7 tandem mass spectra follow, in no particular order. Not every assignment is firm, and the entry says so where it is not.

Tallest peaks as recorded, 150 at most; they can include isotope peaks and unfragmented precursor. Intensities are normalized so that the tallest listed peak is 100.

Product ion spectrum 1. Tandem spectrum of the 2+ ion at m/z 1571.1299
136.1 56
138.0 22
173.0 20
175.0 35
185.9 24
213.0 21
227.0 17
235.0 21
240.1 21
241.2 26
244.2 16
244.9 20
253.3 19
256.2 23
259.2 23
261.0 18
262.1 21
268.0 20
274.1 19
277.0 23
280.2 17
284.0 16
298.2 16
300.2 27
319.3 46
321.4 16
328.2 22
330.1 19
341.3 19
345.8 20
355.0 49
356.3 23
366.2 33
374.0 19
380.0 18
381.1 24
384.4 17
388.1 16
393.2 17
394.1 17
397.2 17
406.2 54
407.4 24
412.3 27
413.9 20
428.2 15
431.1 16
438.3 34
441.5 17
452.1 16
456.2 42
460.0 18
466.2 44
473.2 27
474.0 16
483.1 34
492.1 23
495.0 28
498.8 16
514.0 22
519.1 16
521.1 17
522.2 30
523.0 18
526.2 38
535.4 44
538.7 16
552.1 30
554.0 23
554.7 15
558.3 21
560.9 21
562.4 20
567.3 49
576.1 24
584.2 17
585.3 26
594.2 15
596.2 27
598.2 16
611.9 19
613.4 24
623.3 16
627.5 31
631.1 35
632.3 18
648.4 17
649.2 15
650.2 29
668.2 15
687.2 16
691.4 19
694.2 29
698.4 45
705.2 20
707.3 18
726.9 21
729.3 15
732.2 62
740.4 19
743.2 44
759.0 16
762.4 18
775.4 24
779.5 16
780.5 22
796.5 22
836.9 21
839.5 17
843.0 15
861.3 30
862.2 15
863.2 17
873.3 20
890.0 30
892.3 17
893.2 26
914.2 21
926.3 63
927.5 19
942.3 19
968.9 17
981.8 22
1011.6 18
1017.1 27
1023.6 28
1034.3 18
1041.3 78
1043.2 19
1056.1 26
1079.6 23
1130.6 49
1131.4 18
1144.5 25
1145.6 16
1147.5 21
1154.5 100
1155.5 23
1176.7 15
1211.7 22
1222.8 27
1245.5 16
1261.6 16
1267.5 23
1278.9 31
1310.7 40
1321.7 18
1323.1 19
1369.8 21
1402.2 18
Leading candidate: unidentified
Neutral mass: 3140.245 Da

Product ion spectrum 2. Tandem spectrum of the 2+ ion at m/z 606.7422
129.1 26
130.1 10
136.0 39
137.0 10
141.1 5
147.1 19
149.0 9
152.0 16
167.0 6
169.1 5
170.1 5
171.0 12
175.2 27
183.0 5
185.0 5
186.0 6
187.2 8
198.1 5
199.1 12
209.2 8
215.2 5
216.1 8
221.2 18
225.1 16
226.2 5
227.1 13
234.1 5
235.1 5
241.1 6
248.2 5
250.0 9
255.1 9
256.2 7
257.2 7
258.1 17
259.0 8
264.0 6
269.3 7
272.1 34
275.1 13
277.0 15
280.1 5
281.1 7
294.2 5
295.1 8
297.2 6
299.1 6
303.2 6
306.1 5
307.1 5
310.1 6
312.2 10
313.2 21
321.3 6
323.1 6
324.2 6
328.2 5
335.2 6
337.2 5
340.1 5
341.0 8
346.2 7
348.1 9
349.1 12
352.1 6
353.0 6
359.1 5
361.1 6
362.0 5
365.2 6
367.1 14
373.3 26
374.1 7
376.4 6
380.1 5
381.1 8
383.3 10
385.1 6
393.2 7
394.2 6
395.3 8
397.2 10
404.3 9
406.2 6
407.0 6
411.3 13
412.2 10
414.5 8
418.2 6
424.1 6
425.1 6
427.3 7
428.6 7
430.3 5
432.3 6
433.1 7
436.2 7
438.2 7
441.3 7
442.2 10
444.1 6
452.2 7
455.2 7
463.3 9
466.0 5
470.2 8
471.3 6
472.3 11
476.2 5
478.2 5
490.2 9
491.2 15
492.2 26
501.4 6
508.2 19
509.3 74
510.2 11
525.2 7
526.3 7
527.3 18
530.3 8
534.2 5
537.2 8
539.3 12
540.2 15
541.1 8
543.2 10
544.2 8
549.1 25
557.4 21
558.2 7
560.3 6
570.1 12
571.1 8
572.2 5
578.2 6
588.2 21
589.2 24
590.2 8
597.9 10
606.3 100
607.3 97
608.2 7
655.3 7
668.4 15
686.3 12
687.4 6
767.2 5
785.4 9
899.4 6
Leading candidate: QSNVEDS(ph)PEK
Probability correct: 0.99
Mods: phosphorylation on S7 | Backbone bonds with an ion: 4 of 9 | Neutral mass: 1211.470 Da | Residues whose order the peaks leave open: Q1-S2, N3-D6, P8-E9
Identified fragments: 129.1 is y1-H2O; 147.1 is y1; 198.1 is b2-H2O; 199.1 is b2-NH3; 216.1 is b2; 312.2 is b3-H2O; 313.2 is b3-NH3; 373.3 is y3; 374.1 is y3+i; 411.3 is b4-H2O; 442.2 is y4-H3PO4 or y7²⁺; 540.2 is y4; 597.9 is prec-H2O²⁺; 686.3 is y6-H3PO4; 687.4 is y6-H3PO4+i; 767.2 is y6-NH3; 785.4 is y7-H3PO4; 899.4 is y8-H3PO4

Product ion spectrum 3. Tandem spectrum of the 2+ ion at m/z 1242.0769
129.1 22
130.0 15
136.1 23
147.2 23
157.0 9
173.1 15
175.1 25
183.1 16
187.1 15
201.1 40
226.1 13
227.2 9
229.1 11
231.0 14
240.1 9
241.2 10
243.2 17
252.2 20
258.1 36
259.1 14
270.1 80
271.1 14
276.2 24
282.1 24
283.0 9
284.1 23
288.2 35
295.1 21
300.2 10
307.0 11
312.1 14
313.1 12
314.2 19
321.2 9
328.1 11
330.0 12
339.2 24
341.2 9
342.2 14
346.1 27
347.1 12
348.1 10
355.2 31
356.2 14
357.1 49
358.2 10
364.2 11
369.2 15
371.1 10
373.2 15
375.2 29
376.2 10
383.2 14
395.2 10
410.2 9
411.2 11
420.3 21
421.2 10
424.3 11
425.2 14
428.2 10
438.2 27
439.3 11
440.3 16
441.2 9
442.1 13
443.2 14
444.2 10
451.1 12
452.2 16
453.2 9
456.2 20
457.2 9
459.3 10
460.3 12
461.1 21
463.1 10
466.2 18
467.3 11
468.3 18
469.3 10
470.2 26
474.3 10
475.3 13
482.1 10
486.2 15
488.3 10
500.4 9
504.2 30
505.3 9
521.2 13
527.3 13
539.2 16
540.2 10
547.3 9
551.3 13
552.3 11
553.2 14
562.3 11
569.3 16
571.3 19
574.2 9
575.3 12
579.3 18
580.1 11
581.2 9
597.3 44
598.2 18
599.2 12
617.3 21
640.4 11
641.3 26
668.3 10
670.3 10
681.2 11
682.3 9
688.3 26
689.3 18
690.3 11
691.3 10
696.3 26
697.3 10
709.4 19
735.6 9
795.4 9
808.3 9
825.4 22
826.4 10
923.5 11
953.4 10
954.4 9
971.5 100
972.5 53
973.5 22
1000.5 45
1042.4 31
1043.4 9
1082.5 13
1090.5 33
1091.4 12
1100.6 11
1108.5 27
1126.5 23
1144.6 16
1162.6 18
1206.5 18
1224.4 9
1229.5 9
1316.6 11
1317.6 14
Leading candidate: ISSLSVTSS(ph)PQSEEPGEALEVEK
Probability correct: 0.65
Alternative assignments: ISSLSVTS(ph)SPQSEEPGEALEVEK (0.15); ISSLSVT(ph)SSPQSEEPGEALEVEK (0.05); ISSLS(ph)VTSSPQSEEPGEALEVEK (0.05)
These differ only in where the modification sits.
Neutral mass: 2482.139 Da
Identified fragments (top candidate): 129.1 is y1-H2O; 147.2 is y1; 173.1 is a2; 183.1 is b2-H2O; 201.1 is b2; 258.1 is y2-H2O; 270.1 is b3-H2O; 276.2 is y2; 288.2 is b3; 373.2 is a4; 375.2 is y3; 376.2 is y3+i; 383.2 is b4-H2O; 460.3 is a5; 470.2 is b5-H2O; 486.2 is y4-H2O; 488.3 is b5; 504.2 is y4; 505.3 is y4+i; 569.3 is b6-H2O; 617.3 is y5; 670.3 is b7-H2O or y6-H2O; 688.3 is y6 or b7; 953.4 is y9-H2O; 971.5 is y9; 972.5 is y9+i; 1042.4 is y19²⁺; 1082.5 is y10-H2O; 1100.6 is y10; 1229.5 is y11; 1316.6 is y12

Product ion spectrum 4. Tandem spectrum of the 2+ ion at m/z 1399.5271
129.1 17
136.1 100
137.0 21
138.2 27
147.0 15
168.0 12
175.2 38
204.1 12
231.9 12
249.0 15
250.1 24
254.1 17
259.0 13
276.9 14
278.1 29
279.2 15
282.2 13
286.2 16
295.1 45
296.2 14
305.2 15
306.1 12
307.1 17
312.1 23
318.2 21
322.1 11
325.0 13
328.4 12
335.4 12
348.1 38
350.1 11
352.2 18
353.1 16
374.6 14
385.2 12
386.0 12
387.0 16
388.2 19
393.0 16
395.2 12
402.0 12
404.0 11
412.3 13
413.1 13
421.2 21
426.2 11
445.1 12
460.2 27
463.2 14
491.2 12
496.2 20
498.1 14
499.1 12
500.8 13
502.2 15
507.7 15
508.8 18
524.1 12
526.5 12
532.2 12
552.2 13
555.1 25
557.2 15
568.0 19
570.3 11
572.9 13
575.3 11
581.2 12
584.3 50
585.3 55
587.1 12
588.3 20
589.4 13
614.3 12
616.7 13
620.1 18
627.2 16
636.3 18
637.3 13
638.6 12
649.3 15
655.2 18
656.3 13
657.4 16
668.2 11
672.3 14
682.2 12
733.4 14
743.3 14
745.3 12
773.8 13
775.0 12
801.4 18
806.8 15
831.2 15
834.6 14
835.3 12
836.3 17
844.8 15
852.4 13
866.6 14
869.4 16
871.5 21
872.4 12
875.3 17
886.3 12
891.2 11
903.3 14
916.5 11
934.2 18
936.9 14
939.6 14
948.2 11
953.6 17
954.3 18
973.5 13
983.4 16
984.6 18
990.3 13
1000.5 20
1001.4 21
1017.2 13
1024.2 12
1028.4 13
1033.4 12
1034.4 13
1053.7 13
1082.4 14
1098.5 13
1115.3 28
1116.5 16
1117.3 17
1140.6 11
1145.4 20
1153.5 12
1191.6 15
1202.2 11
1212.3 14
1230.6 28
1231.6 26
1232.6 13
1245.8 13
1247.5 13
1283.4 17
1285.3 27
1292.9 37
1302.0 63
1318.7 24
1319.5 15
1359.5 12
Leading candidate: no confident match
Neutral mass: 2797.040 Da

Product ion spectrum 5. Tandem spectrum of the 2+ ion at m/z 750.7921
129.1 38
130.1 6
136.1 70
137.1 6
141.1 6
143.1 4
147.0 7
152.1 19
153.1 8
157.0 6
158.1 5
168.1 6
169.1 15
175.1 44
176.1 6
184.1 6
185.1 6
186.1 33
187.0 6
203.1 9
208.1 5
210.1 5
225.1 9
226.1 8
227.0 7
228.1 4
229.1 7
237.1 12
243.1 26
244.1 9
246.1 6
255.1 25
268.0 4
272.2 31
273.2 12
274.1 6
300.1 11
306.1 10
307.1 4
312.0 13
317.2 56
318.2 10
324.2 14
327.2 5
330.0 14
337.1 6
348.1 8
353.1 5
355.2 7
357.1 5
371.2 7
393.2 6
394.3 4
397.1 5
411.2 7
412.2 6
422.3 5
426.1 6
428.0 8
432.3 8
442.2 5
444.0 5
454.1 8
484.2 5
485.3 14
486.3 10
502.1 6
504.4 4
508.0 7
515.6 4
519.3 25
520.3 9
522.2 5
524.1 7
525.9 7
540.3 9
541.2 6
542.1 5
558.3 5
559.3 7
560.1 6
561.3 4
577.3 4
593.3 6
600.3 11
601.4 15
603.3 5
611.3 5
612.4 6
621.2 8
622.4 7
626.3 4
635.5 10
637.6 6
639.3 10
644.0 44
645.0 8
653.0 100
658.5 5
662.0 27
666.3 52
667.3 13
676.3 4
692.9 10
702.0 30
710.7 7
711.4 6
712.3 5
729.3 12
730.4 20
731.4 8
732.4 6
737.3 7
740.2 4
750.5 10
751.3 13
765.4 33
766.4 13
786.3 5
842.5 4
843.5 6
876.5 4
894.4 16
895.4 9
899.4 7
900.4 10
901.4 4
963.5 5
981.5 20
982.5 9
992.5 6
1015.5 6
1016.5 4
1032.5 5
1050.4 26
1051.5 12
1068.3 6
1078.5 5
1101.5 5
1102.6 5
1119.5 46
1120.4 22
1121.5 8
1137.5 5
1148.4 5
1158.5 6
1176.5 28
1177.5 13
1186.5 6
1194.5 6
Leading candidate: KGS(ph)S(ph)SEVFSDAAR
Probability correct: 0.65
Alternative assignments: KGS(ph)SS(ph)EVFSDAAR (0.25); KGSS(ph)S(ph)EVFSDAAR (0.05)
These differ only in where the modification sits.
Neutral mass: 1499.570 Da
Identified fragments (top candidate): 168.1 is b2-H2O; 169.1 is b2-NH3; 175.1 is y1; 186.1 is b2; 229.1 is y2-NH3; 246.1 is y2; 255.1 is b3-H3PO4; 300.1 is y3-NH3; 317.2 is y3; 353.1 is b3; 422.3 is b4-H3PO4; 432.3 is y4; 502.1 is b4-H2O; 519.3 is y5; 520.3 is y5+i; 666.3 is y6; 667.3 is y6+i; 702.0 is prec-H3PO4²⁺; 737.3 is b7-H3PO4; 765.4 is y7; 766.4 is y7+i; 894.4 is y8; 895.4 is y8+i; 963.5 is y9-H2O; 981.5 is y9; 982.5 is y9+i; 1050.4 is y10-H3PO4; 1051.5 is y10-H3PO4+i; 1148.4 is y10

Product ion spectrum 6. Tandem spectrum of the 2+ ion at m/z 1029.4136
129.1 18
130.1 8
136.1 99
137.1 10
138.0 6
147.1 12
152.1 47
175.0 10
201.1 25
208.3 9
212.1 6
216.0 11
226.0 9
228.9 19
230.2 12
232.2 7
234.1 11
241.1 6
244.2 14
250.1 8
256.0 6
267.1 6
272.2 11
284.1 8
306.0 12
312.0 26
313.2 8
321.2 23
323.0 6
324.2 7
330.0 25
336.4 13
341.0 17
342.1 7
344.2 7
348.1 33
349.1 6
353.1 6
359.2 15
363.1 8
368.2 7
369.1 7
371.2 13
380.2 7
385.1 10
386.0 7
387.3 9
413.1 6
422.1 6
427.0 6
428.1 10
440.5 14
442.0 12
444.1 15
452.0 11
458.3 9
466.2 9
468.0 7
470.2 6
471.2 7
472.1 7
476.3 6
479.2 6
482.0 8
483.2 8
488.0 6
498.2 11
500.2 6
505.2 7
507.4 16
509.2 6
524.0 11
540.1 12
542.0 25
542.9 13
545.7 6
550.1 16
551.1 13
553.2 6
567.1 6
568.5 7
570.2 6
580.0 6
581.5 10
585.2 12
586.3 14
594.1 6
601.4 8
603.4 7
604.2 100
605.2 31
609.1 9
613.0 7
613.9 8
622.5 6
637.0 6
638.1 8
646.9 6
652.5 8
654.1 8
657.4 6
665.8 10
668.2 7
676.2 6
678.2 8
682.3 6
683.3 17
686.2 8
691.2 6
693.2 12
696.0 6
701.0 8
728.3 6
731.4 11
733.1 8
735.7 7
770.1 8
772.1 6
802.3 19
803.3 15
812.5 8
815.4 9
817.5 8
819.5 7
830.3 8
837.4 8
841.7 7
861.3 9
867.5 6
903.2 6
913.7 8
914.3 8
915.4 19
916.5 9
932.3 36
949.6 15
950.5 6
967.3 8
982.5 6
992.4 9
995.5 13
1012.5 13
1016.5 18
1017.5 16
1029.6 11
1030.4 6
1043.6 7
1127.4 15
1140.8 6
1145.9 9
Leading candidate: VENDENNETLS(ph)EPGESSK
Probability correct: 0.85
Alternative assignments: VENDENNET(ph)LSEPGESSK (0.15)
These differ only in where the modification sits.
Mods: phosphorylation on S11 | Backbone bonds with an ion: 8 of 17 | Neutral mass: 2056.813 Da | Residues whose order the peaks leave open: V1-E2, N3-D4, E5-N7, E8-S11, P13-E15
Identified fragments (top candidate): 129.1 is y1-H2O; 147.1 is y1; 201.1 is a2; 228.9 is b2; 234.1 is y2; 321.2 is y3; 458.3 is b4; 507.4 is y5 or y9²⁺; 570.2 is b5-NH3; 586.3 is y6-H2O; 604.2 is y6; 605.2 is y6+i; 683.3 is b6-H2O; 733.1 is y7; 802.3 is y8-H3PO4; 815.4 is b7; 915.4 is y9-H3PO4 or y16²⁺; 1016.5 is y10-H3PO4

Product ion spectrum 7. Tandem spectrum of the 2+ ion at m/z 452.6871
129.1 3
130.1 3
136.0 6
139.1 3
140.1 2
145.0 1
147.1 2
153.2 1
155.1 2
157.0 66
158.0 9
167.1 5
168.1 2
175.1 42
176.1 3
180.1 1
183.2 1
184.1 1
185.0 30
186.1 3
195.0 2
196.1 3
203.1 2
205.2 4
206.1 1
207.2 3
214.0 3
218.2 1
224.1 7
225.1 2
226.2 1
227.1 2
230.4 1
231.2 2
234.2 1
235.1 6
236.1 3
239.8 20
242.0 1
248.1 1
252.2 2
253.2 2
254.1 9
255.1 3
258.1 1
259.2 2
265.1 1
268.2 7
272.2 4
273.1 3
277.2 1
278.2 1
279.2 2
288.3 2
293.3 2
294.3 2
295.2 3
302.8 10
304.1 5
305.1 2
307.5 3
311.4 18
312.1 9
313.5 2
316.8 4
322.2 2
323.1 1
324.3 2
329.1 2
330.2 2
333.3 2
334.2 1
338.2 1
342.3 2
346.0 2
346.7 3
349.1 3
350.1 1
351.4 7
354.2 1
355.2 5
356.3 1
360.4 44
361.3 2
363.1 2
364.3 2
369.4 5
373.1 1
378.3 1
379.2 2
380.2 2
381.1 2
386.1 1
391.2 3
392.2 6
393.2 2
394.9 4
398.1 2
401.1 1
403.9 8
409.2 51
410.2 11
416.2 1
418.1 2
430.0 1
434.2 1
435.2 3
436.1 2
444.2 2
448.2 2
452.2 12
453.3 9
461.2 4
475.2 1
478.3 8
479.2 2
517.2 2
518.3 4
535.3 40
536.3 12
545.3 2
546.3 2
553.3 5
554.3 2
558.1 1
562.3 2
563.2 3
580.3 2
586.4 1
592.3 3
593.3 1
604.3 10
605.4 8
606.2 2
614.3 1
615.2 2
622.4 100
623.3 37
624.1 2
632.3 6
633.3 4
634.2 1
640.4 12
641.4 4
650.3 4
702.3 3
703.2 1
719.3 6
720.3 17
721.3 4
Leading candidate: SPSGS(ph)PHR
Probability correct: 0.99
Mods: phosphorylation on S5 | Backbone bonds with an ion: 5 of 7 | Neutral mass: 903.360 Da | Residues whose order the peaks leave open: S1-P2, G4-S5
Identified fragments: 157.0 is a2; 167.1 is b2-H2O; 175.1 is y1; 185.0 is b2; 239.8 is y4-H3PO4²⁺; 254.1 is b3-H2O; 272.2 is b3; 295.2 is y2-NH3; 312.1 is y2; 360.4 is y7-H3PO4²⁺ or y6²⁺; 391.2 is y3-H2O; 392.2 is y3-NH3; 393.2 is y3-NH3+i; 398.1 is b5-H3PO4; 409.2 is y3; 410.2 is y3+i; 478.3 is y4-H3PO4; 479.2 is y4-H3PO4+i; 535.3 is y5-H3PO4; 536.3 is y5-H3PO4+i; 622.4 is y6-H3PO4; 623.3 is y6-H3PO4+i; 632.3 is b7-H3PO4; 719.3 is y7-H3PO4; 720.3 is y6; 721.3 is y6+i

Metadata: The analysed material came from Mus musculus. The experiment used Orbitrap Fusion Lumos as its mass spectrometer. Fragment tolerance: 0.5 m/z.